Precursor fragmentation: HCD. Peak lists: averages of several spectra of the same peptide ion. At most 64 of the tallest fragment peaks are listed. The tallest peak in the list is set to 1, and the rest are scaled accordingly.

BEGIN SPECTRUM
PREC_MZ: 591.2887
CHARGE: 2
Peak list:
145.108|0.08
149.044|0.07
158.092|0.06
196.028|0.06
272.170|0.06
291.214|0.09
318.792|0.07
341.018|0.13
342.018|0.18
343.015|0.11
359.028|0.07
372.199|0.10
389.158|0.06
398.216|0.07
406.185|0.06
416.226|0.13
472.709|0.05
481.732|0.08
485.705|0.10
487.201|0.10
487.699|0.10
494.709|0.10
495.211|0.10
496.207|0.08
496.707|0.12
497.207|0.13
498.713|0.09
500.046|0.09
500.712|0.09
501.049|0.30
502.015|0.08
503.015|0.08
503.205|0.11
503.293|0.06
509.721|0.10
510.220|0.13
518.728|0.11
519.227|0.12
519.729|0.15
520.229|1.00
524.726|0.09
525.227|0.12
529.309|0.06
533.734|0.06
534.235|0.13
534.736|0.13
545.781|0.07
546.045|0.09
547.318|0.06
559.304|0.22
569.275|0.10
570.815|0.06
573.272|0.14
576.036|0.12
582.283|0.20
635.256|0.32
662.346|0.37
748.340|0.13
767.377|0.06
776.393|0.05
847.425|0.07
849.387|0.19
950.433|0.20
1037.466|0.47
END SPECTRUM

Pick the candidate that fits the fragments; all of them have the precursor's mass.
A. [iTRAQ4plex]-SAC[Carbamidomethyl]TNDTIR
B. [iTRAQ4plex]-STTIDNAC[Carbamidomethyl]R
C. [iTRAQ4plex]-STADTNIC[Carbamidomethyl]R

Which one? B, [iTRAQ4plex]-STTIDNAC[Carbamidomethyl]R. b and y ions matched in the spectrum: 1 for A, 10 for B and 3 for C.

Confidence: near certain, 99%
Annotation: y4 = 520.23 | b5 = 662.35 | y5 = 635.26 | precursor-H2O^2 = 582.28 | y8 = 950.43 | y7 = 849.39 | b3-H2O = 416.23 | y6 = 748.34 | y4-NH3 = 503.21 | tag ion = 145.11 | b7 = 847.43 | b4 = 547.32 | y3 = 406.19 | b4-H2O = 529.31 | y1-NH3 = 158.09 | y3-NH3 = 389.16 | b6 = 776.39